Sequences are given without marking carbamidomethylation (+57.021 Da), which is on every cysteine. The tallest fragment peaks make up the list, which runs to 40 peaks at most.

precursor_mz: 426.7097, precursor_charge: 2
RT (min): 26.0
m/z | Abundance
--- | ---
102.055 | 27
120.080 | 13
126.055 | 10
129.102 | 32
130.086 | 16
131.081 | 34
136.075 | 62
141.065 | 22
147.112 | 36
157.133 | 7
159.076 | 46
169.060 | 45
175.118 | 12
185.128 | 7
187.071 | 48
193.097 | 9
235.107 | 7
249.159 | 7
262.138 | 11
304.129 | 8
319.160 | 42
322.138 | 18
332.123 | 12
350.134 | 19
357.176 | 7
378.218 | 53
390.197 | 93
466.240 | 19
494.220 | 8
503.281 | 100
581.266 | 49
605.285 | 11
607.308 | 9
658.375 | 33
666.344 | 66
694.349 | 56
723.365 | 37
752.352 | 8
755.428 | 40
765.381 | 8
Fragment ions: 102.055 = a1; 129.102 = y1-H2O; 130.086 = y1-NH3; 136.075 = imm(Y); 147.112 = y1; 157.133 = LA-CO internal; 159.076 = a2; 169.060 = b2-H2O; 185.128 = LA internal; 187.071 = b2; 262.138 = y2; 319.160 = y3; 322.138 = a3; 332.123 = b3-H2O; 350.134 = b3; 357.176 = LAGD internal; 390.197 = y4; 503.281 = y5; 666.344 = y6; 723.365 = y7
Peptide: [+42.0106]-SGYLAGDK, confident, 99%
PTMs: acetylation on the N-terminus
Chemical formula: C37H57N9O14
Calculated mass: 851.4025 Da
Precursor error: +2.8 ppm
Matched intensity: 64%
Cleavages seen: 7 of 7
Source protein: Moesin (MSN, P26038)
Protein positions: 144-151
Precursor neutral mass: 851.405 Da

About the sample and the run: This sample is of Homo sapiens origin. The digestion used trypsin. Method used for fragmentation: HCD.